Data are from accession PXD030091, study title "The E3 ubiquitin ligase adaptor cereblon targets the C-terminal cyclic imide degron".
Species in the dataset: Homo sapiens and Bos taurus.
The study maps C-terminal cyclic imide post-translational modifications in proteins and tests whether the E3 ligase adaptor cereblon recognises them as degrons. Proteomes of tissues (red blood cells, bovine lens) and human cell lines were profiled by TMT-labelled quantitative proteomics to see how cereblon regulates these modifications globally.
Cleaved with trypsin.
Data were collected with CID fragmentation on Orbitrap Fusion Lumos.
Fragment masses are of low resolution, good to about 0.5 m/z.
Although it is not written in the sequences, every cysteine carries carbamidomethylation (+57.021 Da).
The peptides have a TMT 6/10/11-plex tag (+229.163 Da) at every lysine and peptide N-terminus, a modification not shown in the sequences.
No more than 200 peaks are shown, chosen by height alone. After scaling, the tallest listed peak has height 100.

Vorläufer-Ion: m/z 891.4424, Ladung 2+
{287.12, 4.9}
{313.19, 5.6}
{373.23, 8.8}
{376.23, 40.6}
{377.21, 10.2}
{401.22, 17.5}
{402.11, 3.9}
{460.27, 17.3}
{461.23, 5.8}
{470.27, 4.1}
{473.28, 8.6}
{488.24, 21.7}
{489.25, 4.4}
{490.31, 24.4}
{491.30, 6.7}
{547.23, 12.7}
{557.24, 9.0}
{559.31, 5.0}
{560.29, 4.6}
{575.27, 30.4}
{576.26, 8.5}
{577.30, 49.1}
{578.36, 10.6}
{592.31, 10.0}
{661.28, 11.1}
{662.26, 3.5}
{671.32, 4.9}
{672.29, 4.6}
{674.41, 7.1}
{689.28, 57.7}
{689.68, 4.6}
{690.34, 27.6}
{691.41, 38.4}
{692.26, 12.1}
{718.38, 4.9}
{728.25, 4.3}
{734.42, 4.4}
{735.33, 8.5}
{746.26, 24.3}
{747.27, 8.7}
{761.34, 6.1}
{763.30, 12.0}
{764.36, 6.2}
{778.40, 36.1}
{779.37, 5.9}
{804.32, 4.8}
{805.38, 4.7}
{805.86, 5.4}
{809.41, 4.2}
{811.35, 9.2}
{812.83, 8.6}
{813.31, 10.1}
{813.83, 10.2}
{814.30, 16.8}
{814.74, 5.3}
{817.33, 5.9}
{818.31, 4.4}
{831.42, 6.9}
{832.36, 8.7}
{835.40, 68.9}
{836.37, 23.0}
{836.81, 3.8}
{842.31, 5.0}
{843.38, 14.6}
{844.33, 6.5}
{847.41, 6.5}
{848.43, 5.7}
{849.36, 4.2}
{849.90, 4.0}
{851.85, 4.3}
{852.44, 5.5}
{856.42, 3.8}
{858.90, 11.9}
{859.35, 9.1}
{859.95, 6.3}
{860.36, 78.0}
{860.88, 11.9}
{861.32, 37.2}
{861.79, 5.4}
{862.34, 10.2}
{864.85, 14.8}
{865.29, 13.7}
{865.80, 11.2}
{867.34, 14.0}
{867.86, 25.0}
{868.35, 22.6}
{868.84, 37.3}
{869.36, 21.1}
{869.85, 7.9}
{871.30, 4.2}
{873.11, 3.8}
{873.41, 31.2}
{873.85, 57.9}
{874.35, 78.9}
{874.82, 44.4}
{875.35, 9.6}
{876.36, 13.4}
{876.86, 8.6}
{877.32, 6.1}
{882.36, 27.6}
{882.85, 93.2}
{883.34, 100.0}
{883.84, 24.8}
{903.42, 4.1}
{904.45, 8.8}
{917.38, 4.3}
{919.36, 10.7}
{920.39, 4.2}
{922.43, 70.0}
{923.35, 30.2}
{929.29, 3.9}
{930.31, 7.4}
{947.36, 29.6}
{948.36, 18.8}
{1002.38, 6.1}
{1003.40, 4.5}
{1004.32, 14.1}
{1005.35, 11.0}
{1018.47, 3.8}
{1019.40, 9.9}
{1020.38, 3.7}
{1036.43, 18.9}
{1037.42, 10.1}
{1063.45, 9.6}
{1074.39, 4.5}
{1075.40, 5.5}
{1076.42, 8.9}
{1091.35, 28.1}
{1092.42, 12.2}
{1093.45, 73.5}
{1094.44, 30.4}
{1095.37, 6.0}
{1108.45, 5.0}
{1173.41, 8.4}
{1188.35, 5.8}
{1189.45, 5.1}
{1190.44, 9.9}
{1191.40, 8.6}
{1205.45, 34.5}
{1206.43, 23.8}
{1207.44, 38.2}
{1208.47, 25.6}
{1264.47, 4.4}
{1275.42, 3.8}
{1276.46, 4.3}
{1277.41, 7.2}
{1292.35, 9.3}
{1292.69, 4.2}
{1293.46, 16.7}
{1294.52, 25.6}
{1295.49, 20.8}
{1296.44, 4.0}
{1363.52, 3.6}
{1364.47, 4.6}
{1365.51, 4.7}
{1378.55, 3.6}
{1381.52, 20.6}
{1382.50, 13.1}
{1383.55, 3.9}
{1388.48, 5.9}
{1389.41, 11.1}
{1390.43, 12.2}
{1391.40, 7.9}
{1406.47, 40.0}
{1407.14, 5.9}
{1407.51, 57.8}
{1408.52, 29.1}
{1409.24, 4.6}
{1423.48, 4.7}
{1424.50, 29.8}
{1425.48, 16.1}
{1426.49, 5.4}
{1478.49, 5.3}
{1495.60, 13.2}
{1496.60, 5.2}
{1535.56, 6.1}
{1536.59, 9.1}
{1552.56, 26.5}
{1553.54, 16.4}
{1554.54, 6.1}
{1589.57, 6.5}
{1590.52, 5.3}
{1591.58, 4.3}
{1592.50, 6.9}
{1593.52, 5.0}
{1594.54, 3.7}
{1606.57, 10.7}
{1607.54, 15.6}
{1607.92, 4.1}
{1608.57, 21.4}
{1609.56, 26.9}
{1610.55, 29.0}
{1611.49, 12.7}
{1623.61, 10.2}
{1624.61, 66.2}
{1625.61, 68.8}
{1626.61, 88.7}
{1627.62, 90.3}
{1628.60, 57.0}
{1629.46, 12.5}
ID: GNSSNGNSGSNSNK
Conf.: 99%
Close rivals: nothing close
PTMs: only the fixed ones; Formula: C63[13C]8H118N22[15N]2O29; Monoisotopic mass: 1780.8706 Da; Mass error: -0.2 ppm; Bond coverage: 13 of 13; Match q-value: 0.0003; From protein: THO complex subunit 2 (THOC2, Q8NI27); Location: 1251-1264; Protein's organism: Homo sapiens; Precursor neutral mass: 1780.870 Da
Explained peaks:
| m/z | ion |
|---|---|
| 287.12 | b1+ |
| 373.23 | a2+ |
| 376.23 | y1+ |
| 377.21 | y1+ 13C |
| 401.22 | b2+ |
| 402.11 | b2+ 13C |
| 460.27 | a3+ |
| 470.27 | b3-H2O+ |
| 473.28 | y2-NH3+ |
| 488.24 | b3+ |
| 489.25 | b3+ 13C |
| 490.31 | y2+ |
| 491.30 | y2+ 13C |
| 547.23 | a4+ or y9++ |
| 557.24 | b4-H2O+ |
| 559.31 | y3-H2O+ |
| 575.27 | b4+ |
| 576.26 | b4+ 13C |
| 577.30 | y3+ |
| 578.36 | y3+ 13C |
| 661.28 | a5+ |
| 671.32 | b5-H2O+ |
| 674.41 | y4-NH3+ |
| 689.28 | b5+ |
| 691.41 | y4+ or y12++ |
| 718.38 | a6+ |
| 728.25 | b6-H2O+ |
| 746.26 | b6+ |
| 747.27 | b6+ 13C |
| 761.34 | y5-NH3+ |
| 778.40 | y5+ |
| 779.37 | y5+ 13C |
| 835.40 | y6+ |
| 836.37 | y6+ 13C |
| 842.31 | b7-H2O+ |
| 843.38 | b7-NH3+ |
| 844.33 | b7-NH3+ 13C |
| 860.36 | b7+ |
| 882.85 | precursor-H2O++ |
| 883.34 | precursor-NH3++ |
| 904.45 | y7-H2O+ |
| 922.43 | y7+ |
| 923.35 | y7+ 13C |
| 929.29 | b8-H2O+ |
| 930.31 | b8-NH3+ |
| 947.36 | b8+ |
| 948.36 | b8+ 13C |
| 1004.32 | b9+ |
| 1005.35 | b9+ 13C |
| 1018.47 | y8-H2O+ |
| 1019.40 | y8-NH3+ |
| 1020.38 | y8-NH3+ 13C |
| 1036.43 | y8+ |
| 1037.42 | y8+ 13C |
| 1074.39 | b10-NH3+ |
| 1075.40 | y9-H2O+ |
| 1091.35 | b10+ |
| 1092.42 | b10+ 13C |
| 1093.45 | y9+ |
| 1094.44 | y9+ 13C |
| 1205.45 | b11+ |
| 1206.43 | b11+ 13C |
| 1207.44 | y10+ |
| 1208.47 | y10+ 13C |
| 1275.42 | b12-NH3+ |
| 1294.52 | y11+ |
| 1295.49 | y11+ 13C |
| 1363.52 | y12-H2O+ |
| 1378.55 | a13+ |
| 1381.52 | y12+ |
| 1382.50 | y12+ 13C |
| 1388.48 | b13-H2O+ |
| 1406.47 | b13+ |
| 1495.60 | y13+ |
| 1496.60 | y13+ 13C |